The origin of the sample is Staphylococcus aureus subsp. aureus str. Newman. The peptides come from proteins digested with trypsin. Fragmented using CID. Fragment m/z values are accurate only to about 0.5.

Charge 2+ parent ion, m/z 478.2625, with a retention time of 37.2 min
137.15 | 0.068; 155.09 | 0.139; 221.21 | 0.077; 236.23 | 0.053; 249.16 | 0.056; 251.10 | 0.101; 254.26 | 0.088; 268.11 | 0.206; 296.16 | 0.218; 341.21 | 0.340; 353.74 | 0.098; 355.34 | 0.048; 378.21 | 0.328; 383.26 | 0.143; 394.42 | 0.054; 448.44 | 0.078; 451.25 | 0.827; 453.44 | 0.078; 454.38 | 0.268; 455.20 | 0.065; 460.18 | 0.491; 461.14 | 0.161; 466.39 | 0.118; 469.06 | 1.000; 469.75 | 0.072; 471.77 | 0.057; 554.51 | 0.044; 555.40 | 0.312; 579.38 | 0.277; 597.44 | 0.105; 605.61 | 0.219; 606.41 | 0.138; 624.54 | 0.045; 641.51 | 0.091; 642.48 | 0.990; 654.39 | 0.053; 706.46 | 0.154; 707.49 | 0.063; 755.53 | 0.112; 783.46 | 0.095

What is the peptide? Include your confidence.
EAISTIGEK[Label:13C(6)15N(2)]
Match confidence: 99%

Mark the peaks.
y1-H2O = 137.15; y1 = 155.09; b3-H2O = 296.16; y3 = 341.21; y7²⁺ = 378.21; b4-H2O = 383.26; y4 = 454.38; y4+i = 455.20; parent-H2O²⁺ = 469.06; y5 = 555.40; b6-H2O = 597.44; y6-H2O = 624.54; y6 = 642.48; b7-H2O = 654.39; y7 = 755.53; b8-H2O = 783.46

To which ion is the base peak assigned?
mz=469.06; ion=parent-H2O²⁺; description=the whole peptide after loss of water